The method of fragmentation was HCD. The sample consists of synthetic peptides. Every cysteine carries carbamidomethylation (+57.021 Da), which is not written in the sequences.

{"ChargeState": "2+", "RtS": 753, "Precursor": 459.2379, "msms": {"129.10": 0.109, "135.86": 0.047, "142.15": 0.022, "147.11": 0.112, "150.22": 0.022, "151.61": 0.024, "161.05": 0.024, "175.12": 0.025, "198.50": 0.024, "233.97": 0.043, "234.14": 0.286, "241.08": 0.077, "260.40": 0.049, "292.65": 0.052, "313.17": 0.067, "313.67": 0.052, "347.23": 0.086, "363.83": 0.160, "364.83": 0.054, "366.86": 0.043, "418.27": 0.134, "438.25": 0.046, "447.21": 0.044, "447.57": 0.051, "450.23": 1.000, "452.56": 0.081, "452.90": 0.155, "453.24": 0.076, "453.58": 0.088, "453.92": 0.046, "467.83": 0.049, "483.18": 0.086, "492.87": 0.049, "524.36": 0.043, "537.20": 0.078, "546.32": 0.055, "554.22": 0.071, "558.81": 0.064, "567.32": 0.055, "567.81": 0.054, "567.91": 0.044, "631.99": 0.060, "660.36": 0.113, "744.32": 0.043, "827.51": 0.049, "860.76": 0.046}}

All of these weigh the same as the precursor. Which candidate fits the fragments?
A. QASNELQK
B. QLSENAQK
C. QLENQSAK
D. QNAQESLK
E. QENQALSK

Best fit: E

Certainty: high
Fragment ions: y1-18 at 129.10, y1 at 147.11, y2 at 234.14, b2-17 at 241.08, y3 at 347.23, y4 at 418.27, parent-18(2+) at 450.23, b4-17 at 483.18, y5 at 546.32, b5-17 at 554.22, y6 at 660.36